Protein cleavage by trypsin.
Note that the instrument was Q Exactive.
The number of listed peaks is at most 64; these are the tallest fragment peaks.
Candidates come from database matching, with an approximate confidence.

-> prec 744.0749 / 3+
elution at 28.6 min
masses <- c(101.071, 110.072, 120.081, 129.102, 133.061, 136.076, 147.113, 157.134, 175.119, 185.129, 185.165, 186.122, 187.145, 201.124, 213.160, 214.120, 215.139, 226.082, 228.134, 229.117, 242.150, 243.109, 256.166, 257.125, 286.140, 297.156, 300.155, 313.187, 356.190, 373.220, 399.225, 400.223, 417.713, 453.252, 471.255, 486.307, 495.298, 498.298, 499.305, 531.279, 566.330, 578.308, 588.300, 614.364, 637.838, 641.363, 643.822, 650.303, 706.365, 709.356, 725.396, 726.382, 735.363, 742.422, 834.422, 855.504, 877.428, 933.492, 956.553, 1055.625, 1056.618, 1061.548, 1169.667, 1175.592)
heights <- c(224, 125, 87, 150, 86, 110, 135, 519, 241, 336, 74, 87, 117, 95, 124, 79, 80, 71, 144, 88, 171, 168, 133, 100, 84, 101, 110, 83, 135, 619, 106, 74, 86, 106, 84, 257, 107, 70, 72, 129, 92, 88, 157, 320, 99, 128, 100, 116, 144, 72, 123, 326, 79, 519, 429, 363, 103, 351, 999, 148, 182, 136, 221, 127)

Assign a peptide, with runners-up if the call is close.
AIAANHGAQVQNVTLQQLPTR (high, 99%)

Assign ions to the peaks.
- y1, 175.12
- y3, 373.22
- y4, 486.31
- y5, 614.36
- y6, 742.42
- y7, 855.50
- y8, 956.55
- y9, 1055.63
- y10, 1169.67
- b2, 185.13
- b3, 256.17
- b6, 578.31
- b8, 706.37
- b9, 834.42
- b9++, 417.71
- b10, 933.49
- b11, 1061.55
- b11++, 531.28
- b12, 1175.59
- b12++, 588.30
- b13++, 637.84
- y3-NH3, 356.19
- y6-NH3, 725.40
- a2, 157.13
- internal NV-CO, 186.12
- internal TL-CO, 187.15
- internal VT, 201.12
- internal NV, 214.12
- internal TL, 215.14
- internal QV, 228.13
- internal LQ, 242.15
- internal QN, 243.11
- internal QQ, 257.13
- internal TLQQ, 471.26
- Imm-Q, 101.07
- Imm-H, 110.07